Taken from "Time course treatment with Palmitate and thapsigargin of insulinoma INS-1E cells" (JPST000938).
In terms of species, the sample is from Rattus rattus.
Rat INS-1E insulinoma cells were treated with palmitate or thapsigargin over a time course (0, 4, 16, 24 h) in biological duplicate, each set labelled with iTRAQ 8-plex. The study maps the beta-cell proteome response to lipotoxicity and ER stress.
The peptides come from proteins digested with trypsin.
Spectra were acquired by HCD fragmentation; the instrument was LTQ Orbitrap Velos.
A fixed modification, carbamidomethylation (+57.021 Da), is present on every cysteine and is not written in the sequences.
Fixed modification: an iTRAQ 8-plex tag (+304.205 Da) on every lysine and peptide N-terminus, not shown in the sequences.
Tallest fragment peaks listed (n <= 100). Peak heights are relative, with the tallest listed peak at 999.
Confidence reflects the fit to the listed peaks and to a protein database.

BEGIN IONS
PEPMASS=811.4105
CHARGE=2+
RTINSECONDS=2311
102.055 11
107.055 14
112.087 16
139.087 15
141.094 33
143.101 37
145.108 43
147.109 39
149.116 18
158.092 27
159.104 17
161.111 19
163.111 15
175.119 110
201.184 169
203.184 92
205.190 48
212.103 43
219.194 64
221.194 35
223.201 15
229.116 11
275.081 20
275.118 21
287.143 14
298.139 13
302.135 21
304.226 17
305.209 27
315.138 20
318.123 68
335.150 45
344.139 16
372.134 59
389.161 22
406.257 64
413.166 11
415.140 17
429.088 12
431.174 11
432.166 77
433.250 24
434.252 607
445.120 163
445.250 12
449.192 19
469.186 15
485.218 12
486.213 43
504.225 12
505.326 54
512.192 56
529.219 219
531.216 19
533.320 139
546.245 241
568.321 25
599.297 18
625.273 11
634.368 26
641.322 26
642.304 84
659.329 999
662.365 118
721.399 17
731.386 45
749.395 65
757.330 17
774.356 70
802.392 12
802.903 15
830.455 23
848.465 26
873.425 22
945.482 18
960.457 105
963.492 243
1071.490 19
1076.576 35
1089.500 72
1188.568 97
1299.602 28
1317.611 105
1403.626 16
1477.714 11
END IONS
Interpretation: EVESVDLPNCR
P(correct): 99%
Chemical formula: C60[13C]7H112N19[15N]O24S | Calculated monoisotopic mass: 1620.8084 Da | Precursor mass error: -1.2 ppm | Matched intensity: 74% | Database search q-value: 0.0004 | Protein match: Serum paraoxonase/arylesterase 2 (Pon2, Q6AXM8) | Stretches of unproven order: none
Identified fragments:
y1 +R 175.119
y2 +C 335.150
y3 +N 449.192
y4 +P 546.245
y5 +L 659.329
y6 +D 774.356
y7 +V 873.425
y8 +S 960.457
y9 +E 1089.500
y10 +V 1188.568
b1 +E 434.252
b2 +V 533.320
b3 +E 662.365
b4 +S 749.395
b5 +V 848.465
b6 +D 963.492
b7 +L 1076.576
y1-17 158.092
y2-17 318.123
y3-17 432.166
y4-17 529.219
y5-17 642.304
y6-17 757.330
y9-18 1071.490
b4-18 731.386
b5-18 830.455
b6-18 945.482
a1 406.257
a2 505.326
a3 634.368
a4 721.399
precursor-17^2 802.903
internal PN 212.103
internal VE 229.116
internal NC 275.081
internal SVD 302.135
internal PNC 372.134
internal ESVD 431.174
internal LPNC 485.218
Imm-E 102.055
Imm-R-17 112.087
cleaved tag 305.209